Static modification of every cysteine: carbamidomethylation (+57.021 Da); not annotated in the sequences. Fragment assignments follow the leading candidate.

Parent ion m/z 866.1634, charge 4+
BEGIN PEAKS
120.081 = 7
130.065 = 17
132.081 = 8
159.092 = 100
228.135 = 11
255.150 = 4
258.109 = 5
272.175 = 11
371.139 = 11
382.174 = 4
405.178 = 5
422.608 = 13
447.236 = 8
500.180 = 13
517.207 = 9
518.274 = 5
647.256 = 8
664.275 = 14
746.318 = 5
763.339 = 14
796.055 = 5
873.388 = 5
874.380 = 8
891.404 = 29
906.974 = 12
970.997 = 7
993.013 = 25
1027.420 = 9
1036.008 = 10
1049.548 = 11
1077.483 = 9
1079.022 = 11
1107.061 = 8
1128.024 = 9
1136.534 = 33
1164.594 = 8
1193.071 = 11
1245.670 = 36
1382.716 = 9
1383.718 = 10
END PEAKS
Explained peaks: 447.236 is y3+ | 518.274 is y4+ | 1049.548 is y9+ | 1245.670 is y11+ | 1382.716 is y12+ | 970.997 is y17++ | 1079.022 is y19++ | 1136.534 is y20++ | 1193.071 is y21++ | 517.207 is b4+ | 664.275 is b5+ | 763.339 is b6+ | 891.404 is b7+ | 1077.483 is b8+ | 1128.024 is y20-NH3++ | 371.139 is b3-NH3+ | 500.180 is b4-NH3+ | 647.256 is b5-NH3+ | 746.318 is b6-NH3+ | 873.388 is b7-H2O+ | 874.380 is b7-NH3+ | 228.135 is internal VQ | 258.109 is internal QE | 405.178 is internal QEF | 120.081 is immonium F | 159.092 is immonium W | 1383.718 is y12+ iso1
Proposed peptide: QMQEFVQWLN[+0.9840]SEEAMNLHPVEFAALAHYK
Estimated probability: 0.75
Runners-up: QMQEFVQWLNSEEAMN[+0.9840]LHPVEFAALAHYK (0.15)
Localization is not certain.
From protein: Protein adenylyltransferase FICD (FICD, Q9BVA6) | Precursor neutral mass: 3460.624 Da

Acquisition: Sample organism: Homo sapiens. Digestion was done with trypsin. How were the ions fragmented? By HCD.